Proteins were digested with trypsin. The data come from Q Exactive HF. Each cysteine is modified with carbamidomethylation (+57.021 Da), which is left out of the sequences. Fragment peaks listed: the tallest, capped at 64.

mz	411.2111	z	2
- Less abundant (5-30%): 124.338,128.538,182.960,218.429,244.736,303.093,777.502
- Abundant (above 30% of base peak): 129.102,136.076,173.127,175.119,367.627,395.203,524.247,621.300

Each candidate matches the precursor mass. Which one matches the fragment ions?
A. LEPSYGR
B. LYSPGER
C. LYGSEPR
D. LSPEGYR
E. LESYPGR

Chosen: D (LSPEGYR). Tally of matched b and y ions: 2 for A, 1 for B, 1 for C, 4 for D and 1 for E.

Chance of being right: 95%
Fragment matches:
| m/z | ion |
|---|---|
| 175.119 | y1 |
| 395.203 | y3 |
| 524.247 | y4 |
| 621.300 | y5 |
| 173.127 | a2 |
| 136.076 | Imm-Y |